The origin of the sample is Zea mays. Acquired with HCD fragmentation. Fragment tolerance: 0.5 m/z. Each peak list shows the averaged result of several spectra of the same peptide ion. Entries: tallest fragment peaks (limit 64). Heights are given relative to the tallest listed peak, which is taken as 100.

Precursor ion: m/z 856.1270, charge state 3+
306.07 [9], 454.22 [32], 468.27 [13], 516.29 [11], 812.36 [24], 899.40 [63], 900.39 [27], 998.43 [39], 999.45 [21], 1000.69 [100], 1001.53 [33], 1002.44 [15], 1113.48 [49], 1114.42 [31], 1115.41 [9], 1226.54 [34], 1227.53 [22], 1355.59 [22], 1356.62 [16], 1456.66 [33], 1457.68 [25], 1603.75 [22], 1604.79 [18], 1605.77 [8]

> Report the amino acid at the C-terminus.
The residue is arginine (R).

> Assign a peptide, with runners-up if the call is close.
LAVLGLPLWFTELDVSSANEHVR
Confidence: secure, 99%
Runners-up: none in contention

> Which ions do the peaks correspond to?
[(454.22, "b5"), (812.36, "y7"), (899.40, "y8"), (900.39, "y8+i"), (998.43, "y9"), (999.45, "y9+i"), (1000.69, "y17²⁺"), (1113.48, "y10"), (1114.42, "y10+i"), (1226.54, "y11"), (1227.53, "y11+i"), (1355.59, "y12"), (1356.62, "y12+i"), (1456.66, "y13"), (1457.68, "y13+i"), (1603.75, "y14"), (1604.79, "y14+i")]

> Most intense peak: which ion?
You are looking at y17²⁺ at m/z 1000.69, which corresponds to the last 17 residues (PLWFTELDVSSANEHVR), charge 2+.

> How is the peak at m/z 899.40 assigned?
The peak at m/z 899.40 is the ion y8, which here means the last 8 residues (SSANEHVR), charge 1+.